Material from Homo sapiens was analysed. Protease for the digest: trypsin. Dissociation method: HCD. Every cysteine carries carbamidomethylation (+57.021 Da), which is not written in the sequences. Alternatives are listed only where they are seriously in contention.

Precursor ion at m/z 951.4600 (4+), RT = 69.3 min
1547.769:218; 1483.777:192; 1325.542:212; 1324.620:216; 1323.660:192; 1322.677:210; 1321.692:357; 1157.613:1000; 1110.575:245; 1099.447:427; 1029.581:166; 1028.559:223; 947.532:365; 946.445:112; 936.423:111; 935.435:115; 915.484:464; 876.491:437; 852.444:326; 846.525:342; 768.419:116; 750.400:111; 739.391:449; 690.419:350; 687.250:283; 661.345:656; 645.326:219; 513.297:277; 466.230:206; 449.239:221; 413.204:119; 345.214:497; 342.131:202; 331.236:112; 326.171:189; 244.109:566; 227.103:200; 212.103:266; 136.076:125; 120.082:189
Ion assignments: {"y(3)": 331.236, "y(6)": 690.419, "y(8)": 876.491, "y(9)": 947.532, "y(10)": 1110.575, "y(12)": 1321.692, "y(12) 2+": 661.345, "y(14)": 1547.769, "b(4)": 513.297, "b(7)": 768.419, "b(8)": 915.484, "b(9)": 1028.559, "b(10)": 1157.613, "b(7)-H2O": 750.400, "b(8)-H2O 2+": 449.239, "int(PN)": 212.103, "int(EP)": 227.103, "int(GW)": 244.109, "int(PLD)": 326.171, "int(PDE)": 342.131, "int(PLDS)": 413.204, "int(PASFLE)": 645.326, "int(PDETED)": 687.250, "imm. F": 120.082, "imm. Y": 136.076}
Best candidate: RGWIPASFLEPLDSPDETEDPEPNYAGEPYVAIK (0.90)
PTMs: none
Chemical formula: C173H252N40O57
Theoretical neutral mass: 3801.8050 Da
Mass error: +1.5 ppm
Backbone bonds with an ion: 12 of 33
Neutral mass: 3801.811 Da
Residues the ladder does not order: R1-I4, P5-S7, P11-D20, P21-E22, P23-N24, G27-E28, P29-V31, A32-K34